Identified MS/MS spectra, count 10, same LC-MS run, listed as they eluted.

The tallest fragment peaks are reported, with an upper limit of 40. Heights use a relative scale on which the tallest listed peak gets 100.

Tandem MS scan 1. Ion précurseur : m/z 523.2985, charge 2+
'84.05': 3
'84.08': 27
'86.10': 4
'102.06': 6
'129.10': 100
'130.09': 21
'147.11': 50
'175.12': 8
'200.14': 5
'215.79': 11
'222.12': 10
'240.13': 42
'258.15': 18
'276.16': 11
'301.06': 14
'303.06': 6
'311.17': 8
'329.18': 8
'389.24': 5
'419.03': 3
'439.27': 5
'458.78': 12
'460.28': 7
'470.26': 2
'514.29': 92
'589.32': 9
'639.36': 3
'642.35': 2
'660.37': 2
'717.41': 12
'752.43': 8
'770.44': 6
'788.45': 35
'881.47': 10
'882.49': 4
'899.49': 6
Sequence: EKAKEALEK [secure]
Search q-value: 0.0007; Protein's organism: Mus musculus; Neutral mass: 1044.582 Da; Residues whose order the peaks leave open: none
What each peak is:
'84.05': 3 [immonium E-H2O]
'84.08': 27 [immonium K-NH3]
'86.10': 4 [immonium L/I]
'102.06': 6 [a1]
'129.10': 100 [y1-H2O]
'130.09': 21 [y1-NH3]
'147.11': 50 [y1]
'175.12': 8 [n/a]
'200.14': 5 [internal-KA]
'215.79': 11 [n/a]
'222.12': 10 [n/a]
'240.13': 42 [b2-H2O]
'258.15': 18 [b2]
'276.16': 11 [y2]
'301.06': 14 [n/a]
'303.06': 6 [n/a]
'311.17': 8 [b3-H2O]
'329.18': 8 [b3]
'389.24': 5 [y3]
'419.03': 3 [n/a]
'439.27': 5 [b4-H2O]
'458.78': 12 [y8++]
'460.28': 7 [y4]
'470.26': 2 [n/a]
'514.29': 92 [prec-H2O++]
'589.32': 9 [y5]
'639.36': 3 [b6-H2O]
'642.35': 2 [n/a]
'660.37': 2 [n/a]
'717.41': 12 [y6]
'752.43': 8 [b7-H2O]
'770.44': 6 [b7]
'788.45': 35 [y7]
'881.47': 10 [b8-H2O]
'882.49': 4 [n/a]
'899.49': 6 [b8]

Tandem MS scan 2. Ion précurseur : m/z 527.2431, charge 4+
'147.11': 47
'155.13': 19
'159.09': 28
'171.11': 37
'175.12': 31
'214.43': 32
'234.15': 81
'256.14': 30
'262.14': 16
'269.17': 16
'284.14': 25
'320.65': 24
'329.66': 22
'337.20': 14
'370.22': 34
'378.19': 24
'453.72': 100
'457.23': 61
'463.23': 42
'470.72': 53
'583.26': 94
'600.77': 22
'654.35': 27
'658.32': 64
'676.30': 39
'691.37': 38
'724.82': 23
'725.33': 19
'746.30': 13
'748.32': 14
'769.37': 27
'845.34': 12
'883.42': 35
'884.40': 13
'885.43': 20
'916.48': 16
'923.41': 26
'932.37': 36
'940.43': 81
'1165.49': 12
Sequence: DREKEPWSGDSRQDGESK [probable]
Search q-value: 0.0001; Protein's organism: Mus musculus; Neutral mass: 2104.943 Da; Residues whose order the peaks leave open: D1-E5, S8-D10, S11-E16
What each peak is:
'147.11': 47 [y1]
'155.13': 19 [n/a]
'159.09': 28 [immonium W]
'171.11': 37 [n/a]
'175.12': 31 [n/a]
'214.43': 32 [n/a]
'234.15': 81 [y2]
'256.14': 30 [internal-PW-CO]
'262.14': 16 [n/a]
'269.17': 16 [n/a]
'284.14': 25 [internal-PW]
'320.65': 24 [b5-H2O++]
'329.66': 22 [b5++]
'337.20': 14 [n/a]
'370.22': 34 [n/a]
'378.19': 24 [b6++]
'453.72': 100 [y8++]
'457.23': 61 [n/a]
'463.23': 42 [n/a]
'470.72': 53 [n/a]
'583.26': 94 [y11++]
'600.77': 22 [b10++]
'654.35': 27 [n/a]
'658.32': 64 [b5]
'676.30': 39 [y12++]
'691.37': 38 [n/a]
'724.82': 23 [y13++]
'725.33': 19 [n/a]
'746.30': 13 [n/a]
'748.32': 14 [n/a]
'769.37': 27 [n/a]
'845.34': 12 [n/a]
'883.42': 35 [n/a]
'884.40': 13 [n/a]
'885.43': 20 [n/a]
'916.48': 16 [n/a]
'923.41': 26 [n/a]
'932.37': 36 [n/a]
'940.43': 81 [n/a]
'1165.49': 12 [n/a]

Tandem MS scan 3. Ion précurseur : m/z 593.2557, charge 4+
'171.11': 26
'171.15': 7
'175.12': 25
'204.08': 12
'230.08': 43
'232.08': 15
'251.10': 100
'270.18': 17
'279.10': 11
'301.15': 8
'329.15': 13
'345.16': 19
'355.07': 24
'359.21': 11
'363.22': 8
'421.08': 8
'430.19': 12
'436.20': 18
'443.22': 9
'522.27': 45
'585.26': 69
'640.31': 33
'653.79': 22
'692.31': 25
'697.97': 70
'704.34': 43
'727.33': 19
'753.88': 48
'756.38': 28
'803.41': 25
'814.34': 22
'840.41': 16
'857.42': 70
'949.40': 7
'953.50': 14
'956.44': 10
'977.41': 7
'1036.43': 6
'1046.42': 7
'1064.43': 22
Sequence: DYTYRDYSHSSSRDDYPSR [probable]
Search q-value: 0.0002; Neutral mass: 2368.994 Da; Residues whose order the peaks leave open: D1-Y2, T3-D6, S10-D15, P17-S18
What each peak is:
'171.11': 26 [n/a]
'171.15': 7 [n/a]
'175.12': 25 [y1]
'204.08': 12 [n/a]
'230.08': 43 [n/a]
'232.08': 15 [n/a]
'251.10': 100 [a2]
'270.18': 17 [n/a]
'279.10': 11 [b2]
'301.15': 8 [n/a]
'329.15': 13 [n/a]
'345.16': 19 [n/a]
'355.07': 24 [n/a]
'359.21': 11 [y3]
'363.22': 8 [n/a]
'421.08': 8 [n/a]
'430.19': 12 [n/a]
'436.20': 18 [y11+++]
'443.22': 9 [n/a]
'522.27': 45 [y4]
'585.26': 69 [y10++]
'640.31': 33 [n/a]
'653.79': 22 [y11++]
'692.31': 25 [n/a]
'697.97': 70 [y17+++]
'704.34': 43 [n/a]
'727.33': 19 [n/a]
'753.88': 48 [n/a]
'756.38': 28 [n/a]
'803.41': 25 [n/a]
'814.34': 22 [b6]
'840.41': 16 [n/a]
'857.42': 70 [n/a]
'949.40': 7 [a7]
'953.50': 14 [n/a]
'956.44': 10 [n/a]
'977.41': 7 [b7]
'1036.43': 6 [n/a]
'1046.42': 7 [b8-H2O]
'1064.43': 22 [b8]

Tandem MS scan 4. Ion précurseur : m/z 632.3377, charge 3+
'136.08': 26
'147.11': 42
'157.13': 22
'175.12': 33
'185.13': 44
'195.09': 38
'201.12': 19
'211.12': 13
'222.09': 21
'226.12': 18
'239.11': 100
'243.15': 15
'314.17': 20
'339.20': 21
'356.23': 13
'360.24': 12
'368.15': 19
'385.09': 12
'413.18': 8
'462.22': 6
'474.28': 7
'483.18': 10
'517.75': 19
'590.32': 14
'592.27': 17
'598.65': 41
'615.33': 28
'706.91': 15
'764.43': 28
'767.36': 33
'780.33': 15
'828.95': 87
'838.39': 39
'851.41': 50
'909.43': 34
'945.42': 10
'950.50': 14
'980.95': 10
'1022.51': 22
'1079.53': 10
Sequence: THEDIEAQIREIQGKK [probable]
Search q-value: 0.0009; Protein's organism: Mus musculus; Neutral mass: 1893.991 Da; Residues whose order the peaks leave open: I5-K15
What each peak is:
'136.08': 26 [n/a]
'147.11': 42 [y1]
'157.13': 22 [n/a]
'175.12': 33 [n/a]
'185.13': 44 [n/a]
'195.09': 38 [n/a]
'201.12': 19 [n/a]
'211.12': 13 [a2]
'222.09': 21 [n/a]
'226.12': 18 [n/a]
'239.11': 100 [b2]
'243.15': 15 [n/a]
'314.17': 20 [internal-IEA]
'339.20': 21 [n/a]
'356.23': 13 [n/a]
'360.24': 12 [n/a]
'368.15': 19 [b3]
'385.09': 12 [n/a]
'413.18': 8 [n/a]
'462.22': 6 [n/a]
'474.28': 7 [n/a]
'483.18': 10 [b4]
'517.75': 19 [n/a]
'590.32': 14 [n/a]
'592.27': 17 [n/a]
'598.65': 41 [y15+++]
'615.33': 28 [n/a]
'706.91': 15 [y12++]
'764.43': 28 [y13++]
'767.36': 33 [n/a]
'780.33': 15 [n/a]
'828.95': 87 [y14++]
'838.39': 39 [n/a]
'851.41': 50 [n/a]
'909.43': 34 [n/a]
'945.42': 10 [n/a]
'950.50': 14 [n/a]
'980.95': 10 [n/a]
'1022.51': 22 [n/a]
'1079.53': 10 [n/a]

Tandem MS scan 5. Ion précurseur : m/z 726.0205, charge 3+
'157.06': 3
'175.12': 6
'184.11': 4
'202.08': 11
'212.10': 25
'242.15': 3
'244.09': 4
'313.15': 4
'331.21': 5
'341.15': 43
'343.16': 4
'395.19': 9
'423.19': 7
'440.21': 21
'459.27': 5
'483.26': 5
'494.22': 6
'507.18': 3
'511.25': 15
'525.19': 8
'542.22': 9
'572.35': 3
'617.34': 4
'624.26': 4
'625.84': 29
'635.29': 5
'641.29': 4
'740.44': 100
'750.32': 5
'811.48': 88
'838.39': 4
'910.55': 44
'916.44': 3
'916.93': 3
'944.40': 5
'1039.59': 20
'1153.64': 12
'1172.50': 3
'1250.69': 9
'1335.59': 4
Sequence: SEKGVIQVYDLGHDGQGMSR [probable]
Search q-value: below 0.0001; Protein's organism: Mus musculus; Neutral mass: 2175.040 Da; Residues whose order the peaks leave open: S1-K3, G4-V5, I6-V8, D10-L11, G12-H13, G15-S19
What each peak is:
'157.06': 3 [n/a]
'175.12': 6 [y1]
'184.11': 4 [n/a]
'202.08': 11 [n/a]
'212.10': 25 [n/a]
'242.15': 3 [n/a]
'244.09': 4 [n/a]
'313.15': 4 [n/a]
'331.21': 5 [n/a]
'341.15': 43 [n/a]
'343.16': 4 [n/a]
'395.19': 9 [n/a]
'423.19': 7 [n/a]
'440.21': 21 [n/a]
'459.27': 5 [n/a]
'483.26': 5 [b5-H2O]
'494.22': 6 [n/a]
'507.18': 3 [n/a]
'511.25': 15 [n/a]
'525.19': 8 [n/a]
'542.22': 9 [n/a]
'572.35': 3 [n/a]
'617.34': 4 [n/a]
'624.26': 4 [n/a]
'625.84': 29 [n/a]
'635.29': 5 [y6]
'641.29': 4 [n/a]
'740.44': 100 [n/a]
'750.32': 5 [y7]
'811.48': 88 [n/a]
'838.39': 4 [y15++]
'910.55': 44 [n/a]
'916.44': 3 [y17++]
'916.93': 3 [n/a]
'944.40': 5 [y9]
'1039.59': 20 [n/a]
'1153.64': 12 [n/a]
'1172.50': 3 [y11]
'1250.69': 9 [n/a]
'1335.59': 4 [y12]

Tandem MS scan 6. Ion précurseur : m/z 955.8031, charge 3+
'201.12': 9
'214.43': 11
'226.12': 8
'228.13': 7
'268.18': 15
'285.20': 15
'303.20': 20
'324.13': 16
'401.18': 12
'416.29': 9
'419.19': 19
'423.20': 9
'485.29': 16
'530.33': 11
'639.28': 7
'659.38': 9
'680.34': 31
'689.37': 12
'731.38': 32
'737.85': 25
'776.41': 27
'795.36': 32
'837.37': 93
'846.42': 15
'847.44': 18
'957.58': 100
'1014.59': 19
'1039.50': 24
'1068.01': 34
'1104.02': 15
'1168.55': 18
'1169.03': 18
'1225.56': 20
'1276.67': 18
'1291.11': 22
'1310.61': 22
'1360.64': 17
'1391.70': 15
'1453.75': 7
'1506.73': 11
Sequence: KRPSFDDRLEDDDFDLIEENLGVK [secure]
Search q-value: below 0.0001; Protein's organism: Mus musculus; Neutral mass: 2864.387 Da; Residues whose order the peaks leave open: K1-R2, P3-D6, R8-D11, F14-D15, V23-K24
What each peak is:
'201.12': 9 [n/a]
'214.43': 11 [n/a]
'226.12': 8 [n/a]
'228.13': 7 [internal-NL]
'268.18': 15 [b2-NH3]
'285.20': 15 [b2]
'303.20': 20 [y3]
'324.13': 16 [n/a]
'401.18': 12 [n/a]
'416.29': 9 [y4]
'419.19': 19 [n/a]
'423.20': 9 [n/a]
'485.29': 16 [n/a]
'530.33': 11 [y5]
'639.28': 7 [n/a]
'659.38': 9 [y6]
'680.34': 31 [b11++]
'689.37': 12 [n/a]
'731.38': 32 [b6]
'737.85': 25 [b12++]
'776.41': 27 [n/a]
'795.36': 32 [b13++]
'837.37': 93 [n/a]
'846.42': 15 [b7]
'847.44': 18 [n/a]
'957.58': 100 [n/a]
'1014.59': 19 [y9]
'1039.50': 24 [b17++]
'1068.01': 34 [y18++]
'1104.02': 15 [b18++]
'1168.55': 18 [b19++]
'1169.03': 18 [n/a]
'1225.56': 20 [b20++]
'1276.67': 18 [y11]
'1291.11': 22 [y22++]
'1310.61': 22 [b22++]
'1360.64': 17 [y23-NH3++]
'1391.70': 15 [y12]
'1453.75': 7 [n/a]
'1506.73': 11 [y13]

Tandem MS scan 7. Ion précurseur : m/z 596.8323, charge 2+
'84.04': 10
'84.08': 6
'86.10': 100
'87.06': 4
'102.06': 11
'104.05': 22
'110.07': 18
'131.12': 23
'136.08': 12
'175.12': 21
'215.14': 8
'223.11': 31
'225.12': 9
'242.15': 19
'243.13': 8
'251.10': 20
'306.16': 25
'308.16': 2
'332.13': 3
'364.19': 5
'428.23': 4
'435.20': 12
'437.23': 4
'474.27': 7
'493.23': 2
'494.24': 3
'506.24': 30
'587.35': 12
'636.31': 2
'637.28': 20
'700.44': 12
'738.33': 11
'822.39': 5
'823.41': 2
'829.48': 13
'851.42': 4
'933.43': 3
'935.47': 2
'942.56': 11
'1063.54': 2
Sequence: SYLEILAEVR [secure]
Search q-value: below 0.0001; Protein's organism: Mus musculus; Neutral mass: 1191.650 Da; Residues whose order the peaks leave open: S1-Y2, A7-V9
What each peak is:
'84.04': 10 [immonium E-H2O]
'84.08': 6 [n/a]
'86.10': 100 [immonium L/I]
'87.06': 4 [n/a]
'102.06': 11 [immonium E]
'104.05': 22 [n/a]
'110.07': 18 [n/a]
'131.12': 23 [n/a]
'136.08': 12 [immonium Y]
'175.12': 21 [y1]
'215.14': 8 [internal-LE-CO]
'223.11': 31 [a2]
'225.12': 9 [internal-LE-H2O]
'242.15': 19 [n/a]
'243.13': 8 [internal-LE]
'251.10': 20 [b2]
'306.16': 25 [n/a]
'308.16': 2 [n/a]
'332.13': 3 [n/a]
'364.19': 5 [b3]
'428.23': 4 [n/a]
'435.20': 12 [n/a]
'437.23': 4 [n/a]
'474.27': 7 [y4]
'493.23': 2 [b4]
'494.24': 3 [n/a]
'506.24': 30 [n/a]
'587.35': 12 [y5]
'636.31': 2 [n/a]
'637.28': 20 [n/a]
'700.44': 12 [y6]
'738.33': 11 [n/a]
'822.39': 5 [n/a]
'823.41': 2 [n/a]
'829.48': 13 [y7]
'851.42': 4 [n/a]
'933.43': 3 [n/a]
'935.47': 2 [n/a]
'942.56': 11 [y8]
'1063.54': 2 [n/a]
Likely co-fragmented peptide: LQWLHQQELAEMKHNLELTMAEMR (5+), giving 242.15 [b2]; 306.16 [y2]; 428.23 [b3]; 435.20 [y3]; 506.24 [y4]; 637.28 [y5]; 738.33 [y6]

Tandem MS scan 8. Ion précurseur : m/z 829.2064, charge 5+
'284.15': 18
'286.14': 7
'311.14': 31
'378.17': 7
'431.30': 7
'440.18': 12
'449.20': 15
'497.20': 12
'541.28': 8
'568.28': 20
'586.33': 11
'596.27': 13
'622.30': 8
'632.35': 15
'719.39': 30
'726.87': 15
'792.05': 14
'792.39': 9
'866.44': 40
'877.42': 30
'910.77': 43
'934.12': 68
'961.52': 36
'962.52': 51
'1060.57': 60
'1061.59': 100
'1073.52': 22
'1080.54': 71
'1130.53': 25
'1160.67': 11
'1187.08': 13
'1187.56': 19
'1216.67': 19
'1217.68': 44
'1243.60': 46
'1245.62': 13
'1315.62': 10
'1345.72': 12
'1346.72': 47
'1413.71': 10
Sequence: KNIFESFVDYVAVEQLDGDNKYDAGEHGLQEAEKGVK [probable]
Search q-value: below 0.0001; Protein's organism: Mus musculus; Neutral mass: 4140.996 Da; Residues whose order the peaks leave open: K1-E5, V8-D9, E14-Q15, D17-D23, A24-E33, K34-K37
What each peak is:
'284.15': 18 [n/a]
'286.14': 7 [internal-LDG]
'311.14': 31 [n/a]
'378.17': 7 [internal-VDY]
'431.30': 7 [y4]
'440.18': 12 [n/a]
'449.20': 15 [internal-SFVD]
'497.20': 12 [n/a]
'541.28': 8 [n/a]
'568.28': 20 [n/a]
'586.33': 11 [n/a]
'596.27': 13 [n/a]
'622.30': 8 [b10++]
'632.35': 15 [b5]
'719.39': 30 [b6]
'726.87': 15 [y14++]
'792.05': 14 [n/a]
'792.39': 9 [n/a]
'866.44': 40 [b7]
'877.42': 30 [y24+++]
'910.77': 43 [n/a]
'934.12': 68 [y26+++]
'961.52': 36 [n/a]
'962.52': 51 [n/a]
'1060.57': 60 [n/a]
'1061.59': 100 [n/a]
'1073.52': 22 [n/a]
'1080.54': 71 [b9]
'1130.53': 25 [y21++]
'1160.67': 11 [n/a]
'1187.08': 13 [y22++]
'1187.56': 19 [n/a]
'1216.67': 19 [n/a]
'1217.68': 44 [n/a]
'1243.60': 46 [b10]
'1245.62': 13 [n/a]
'1315.62': 10 [y24++]
'1345.72': 12 [n/a]
'1346.72': 47 [n/a]
'1413.71': 10 [b12]
Likely co-fragmented peptide: FYEGVVELSLTAAEK (2+), giving 311.14 [b2]; 440.18 [b3]; 961.52 [y9]; 1216.67 [y12]; 1345.72 [y13]

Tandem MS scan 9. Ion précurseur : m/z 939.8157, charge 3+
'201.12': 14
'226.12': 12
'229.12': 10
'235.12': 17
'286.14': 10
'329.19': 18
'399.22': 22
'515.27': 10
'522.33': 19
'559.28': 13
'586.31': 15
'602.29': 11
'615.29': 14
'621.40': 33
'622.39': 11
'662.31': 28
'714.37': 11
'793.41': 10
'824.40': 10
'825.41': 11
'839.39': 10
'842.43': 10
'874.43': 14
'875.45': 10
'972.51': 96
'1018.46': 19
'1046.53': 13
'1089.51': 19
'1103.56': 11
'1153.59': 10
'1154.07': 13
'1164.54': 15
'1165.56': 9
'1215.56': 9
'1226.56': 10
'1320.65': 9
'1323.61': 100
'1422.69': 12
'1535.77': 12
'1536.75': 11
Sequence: GIIDLTNM[Oxidation]PPTILVPHAGGTSTPPMDR [probable]
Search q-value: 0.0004; Protein's organism: Mus musculus; Neutral mass: 2816.425 Da; Residues whose order the peaks leave open: G1-D4, L5-M8, T11-I12, H16-A17, G18-T22, P23-R27
What each peak is:
'201.12': 14 [internal-ID-CO]
'226.12': 12 [n/a]
'229.12': 10 [internal-ID]
'235.12': 17 [internal-PH]
'286.14': 10 [internal-STP]
'329.19': 18 [n/a]
'399.22': 22 [b4]
'515.27': 10 [n/a]
'522.33': 19 [internal-PPTIL]
'559.28': 13 [n/a]
'586.31': 15 [n/a]
'602.29': 11 [n/a]
'615.29': 14 [y5]
'621.40': 33 [internal-PPTILV]
'622.39': 11 [n/a]
'662.31': 28 [y13++]
'714.37': 11 [n/a]
'793.41': 10 [n/a]
'824.40': 10 [n/a]
'825.41': 11 [n/a]
'839.39': 10 [n/a]
'842.43': 10 [n/a]
'874.43': 14 [b8]
'875.45': 10 [y17++]
'972.51': 96 [y19++]
'1018.46': 19 [y10]
'1046.53': 13 [n/a]
'1089.51': 19 [n/a]
'1103.56': 11 [n/a]
'1153.59': 10 [n/a]
'1154.07': 13 [n/a]
'1164.54': 15 [n/a]
'1165.56': 9 [n/a]
'1215.56': 9 [n/a]
'1226.56': 10 [y12]
'1320.65': 9 [n/a]
'1323.61': 100 [y13]
'1422.69': 12 [y14]
'1535.77': 12 [y15]
'1536.75': 11 [n/a]

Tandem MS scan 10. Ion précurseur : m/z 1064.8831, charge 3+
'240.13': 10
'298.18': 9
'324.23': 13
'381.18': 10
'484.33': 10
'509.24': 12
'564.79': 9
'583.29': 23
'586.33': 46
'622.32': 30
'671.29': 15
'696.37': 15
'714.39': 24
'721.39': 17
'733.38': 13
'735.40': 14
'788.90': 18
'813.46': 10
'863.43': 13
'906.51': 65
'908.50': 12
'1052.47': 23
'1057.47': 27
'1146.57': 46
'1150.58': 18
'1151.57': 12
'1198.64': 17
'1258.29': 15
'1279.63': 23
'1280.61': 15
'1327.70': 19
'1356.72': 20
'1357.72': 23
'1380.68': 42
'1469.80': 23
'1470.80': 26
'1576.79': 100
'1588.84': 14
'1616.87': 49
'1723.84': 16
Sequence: RYVWQGPTSAPILFPVTEEDPILSSFSR [probable]
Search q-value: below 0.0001; Protein's organism: Mus musculus; Neutral mass: 3191.627 Da; Residues whose order the peaks leave open: R1-Q5, G6-A10, P15-V16, E19-D20, P21-I22, S24-R28
What each peak is:
'240.13': 10 [n/a]
'298.18': 9 [internal-PVT]
'324.23': 13 [internal-PIL]
'381.18': 10 [n/a]
'484.33': 10 [n/a]
'509.24': 12 [n/a]
'564.79': 9 [b10-H2O++]
'583.29': 23 [y5]
'586.33': 46 [n/a]
'622.32': 30 [b11++]
'671.29': 15 [internal-PVTEED]
'696.37': 15 [y6]
'714.39': 24 [n/a]
'721.39': 17 [n/a]
'733.38': 13 [b5]
'735.40': 14 [b13++]
'788.90': 18 [y14++]
'813.46': 10 [n/a]
'863.43': 13 [n/a]
'906.51': 65 [y8]
'908.50': 12 [n/a]
'1052.47': 23 [n/a]
'1057.47': 27 [n/a]
'1146.57': 46 [b10]
'1150.58': 18 [y10]
'1151.57': 12 [n/a]
'1198.64': 17 [n/a]
'1258.29': 15 [n/a]
'1279.63': 23 [y11]
'1280.61': 15 [n/a]
'1327.70': 19 [n/a]
'1356.72': 20 [b12]
'1357.72': 23 [b12 13C]
'1380.68': 42 [y12]
'1469.80': 23 [b13]
'1470.80': 26 [b13 13C]
'1576.79': 100 [y14]
'1588.84': 14 [n/a]
'1616.87': 49 [b14]
'1723.84': 16 [y15]

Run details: The sample was obtained from Mus musculus. The sample: material: nuclear extract; extract: GFP-trap immunoprecipitate. The digesting enzyme was trypsin. Acquisition: HCD on Q Exactive HF-X.